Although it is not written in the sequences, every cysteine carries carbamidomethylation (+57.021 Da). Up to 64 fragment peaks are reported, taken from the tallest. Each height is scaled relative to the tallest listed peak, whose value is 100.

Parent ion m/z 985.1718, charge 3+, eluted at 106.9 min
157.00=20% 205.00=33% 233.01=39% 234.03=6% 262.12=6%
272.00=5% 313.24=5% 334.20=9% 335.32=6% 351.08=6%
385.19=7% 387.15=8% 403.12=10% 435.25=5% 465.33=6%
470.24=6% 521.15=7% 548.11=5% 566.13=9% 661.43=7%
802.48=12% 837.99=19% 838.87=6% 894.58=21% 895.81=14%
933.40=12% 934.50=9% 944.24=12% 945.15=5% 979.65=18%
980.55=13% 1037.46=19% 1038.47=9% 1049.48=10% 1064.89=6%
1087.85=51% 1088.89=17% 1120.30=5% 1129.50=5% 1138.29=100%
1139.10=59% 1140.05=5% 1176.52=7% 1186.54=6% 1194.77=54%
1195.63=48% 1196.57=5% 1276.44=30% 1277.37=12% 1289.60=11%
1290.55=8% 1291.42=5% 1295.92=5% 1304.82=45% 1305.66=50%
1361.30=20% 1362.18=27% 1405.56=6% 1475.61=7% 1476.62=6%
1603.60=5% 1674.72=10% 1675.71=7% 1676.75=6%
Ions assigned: 262.12 -> y2, 933.40 -> y8, 1176.52 -> y10, 1289.60 -> y11, 1475.61 -> y13, 1603.60 -> y14, 1674.72 -> y15, 837.99 -> y15^2, 894.58 -> y16^2, 944.24 -> y17^2, 979.65 -> y18^2, 1037.46 -> y19^2, 1087.85 -> y20^2, 1138.29 -> y21^2, 1194.77 -> y22^2, 1276.44 -> y23^2, 1304.82 -> y24^2, 1361.30 -> y25^2, 233.01 -> b2, 403.12 -> b4, 566.13 -> b5, 385.19 -> b4-H2O, 548.11 -> b5-H2O, 1049.48 -> b10-H2O, 205.00 -> a2, 802.48 -> y7 or y14^2, 934.50 -> y8 13C, 1290.55 -> y11 13C, 1476.62 -> y13 13C, 1675.71 -> y15 13C
Putative IDs:
#1 TMLGYLTTDAVIAQADLQDMLTRAVDK (99%)
Explained intensity: 60%; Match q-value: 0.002; Peptide ends: one end was not made by the enzyme; Order not fixed by the main ion series: T1-M2, A15-D16, Q18-D19, M20-V25, D26-K27

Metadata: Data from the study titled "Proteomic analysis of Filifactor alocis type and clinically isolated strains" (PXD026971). Sampled organism(s): Filifactor alocis. Sample conditions: material: cells; medium: fastidious anaerobe agar; time: 3 days; extract: tryptic digest (PreOmics iST). Digested with trypsin. Fragmentation: HCD; instrument: Orbitrap Fusion. Fragment m/z values are accurate only to about 0.5.